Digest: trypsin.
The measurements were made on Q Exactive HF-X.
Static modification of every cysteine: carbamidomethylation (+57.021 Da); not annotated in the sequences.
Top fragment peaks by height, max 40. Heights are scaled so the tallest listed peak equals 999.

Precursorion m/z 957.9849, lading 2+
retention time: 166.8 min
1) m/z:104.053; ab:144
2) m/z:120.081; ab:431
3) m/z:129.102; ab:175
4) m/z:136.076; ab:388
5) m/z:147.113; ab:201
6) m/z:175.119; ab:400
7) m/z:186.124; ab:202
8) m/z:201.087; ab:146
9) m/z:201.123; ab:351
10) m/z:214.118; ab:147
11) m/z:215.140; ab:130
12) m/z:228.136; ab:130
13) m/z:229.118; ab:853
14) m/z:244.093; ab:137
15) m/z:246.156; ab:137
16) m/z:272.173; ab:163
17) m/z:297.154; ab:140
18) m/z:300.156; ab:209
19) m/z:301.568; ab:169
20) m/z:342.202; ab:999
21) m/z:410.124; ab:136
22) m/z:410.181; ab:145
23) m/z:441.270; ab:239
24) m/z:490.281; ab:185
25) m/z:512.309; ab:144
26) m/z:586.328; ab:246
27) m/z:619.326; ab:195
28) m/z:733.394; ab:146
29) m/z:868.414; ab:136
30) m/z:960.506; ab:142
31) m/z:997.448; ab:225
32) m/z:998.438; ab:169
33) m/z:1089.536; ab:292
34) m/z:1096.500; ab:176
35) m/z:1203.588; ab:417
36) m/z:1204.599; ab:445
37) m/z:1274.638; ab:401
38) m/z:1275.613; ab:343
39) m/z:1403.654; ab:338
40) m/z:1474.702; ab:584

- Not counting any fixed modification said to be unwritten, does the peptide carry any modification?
  No modifications to list.

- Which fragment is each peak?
  104.05 imm M, 175.12 y1, 201.09 internal-AE, 201.12 a2, 229.12 b2, 246.16 y2, 300.16 internal-VAE, 342.20 b3, 441.27 b4, 490.28 y4, 512.31 b5, 619.33 y5, 1089.54 y9, 1203.59 y10, 1204.60 y10 iso1, 1403.65 y12, 1474.70 y13

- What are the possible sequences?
  DLLVAEANMPLEELMAR
Certainty: firm